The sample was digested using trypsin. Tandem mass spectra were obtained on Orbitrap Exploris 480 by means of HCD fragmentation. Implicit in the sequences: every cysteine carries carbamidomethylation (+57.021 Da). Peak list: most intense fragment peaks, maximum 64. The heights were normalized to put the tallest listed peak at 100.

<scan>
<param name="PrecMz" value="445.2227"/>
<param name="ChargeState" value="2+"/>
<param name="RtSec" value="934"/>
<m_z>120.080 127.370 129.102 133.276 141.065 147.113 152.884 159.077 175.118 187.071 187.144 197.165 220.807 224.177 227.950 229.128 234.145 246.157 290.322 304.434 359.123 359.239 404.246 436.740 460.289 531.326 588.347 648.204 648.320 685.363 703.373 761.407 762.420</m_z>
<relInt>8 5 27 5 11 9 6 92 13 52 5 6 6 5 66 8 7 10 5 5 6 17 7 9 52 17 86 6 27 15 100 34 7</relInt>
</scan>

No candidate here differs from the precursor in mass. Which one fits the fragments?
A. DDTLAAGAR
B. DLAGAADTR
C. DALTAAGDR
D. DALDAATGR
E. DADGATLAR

(E)
b and y ions with a match: 2 for A, 1 for B, 3 for C, 3 for D and 9 for E.

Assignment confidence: high, 99%
Identified fragments:
703.373	y(7)
159.077	a(2)
588.347	y(6)
187.071	b(2)
460.289	y(4)
531.326	y(5)
359.239	y(3)
685.363	y(7)-18
175.118	y(1)
246.157	y(2)
229.128	y(2)-17
359.123	b(4)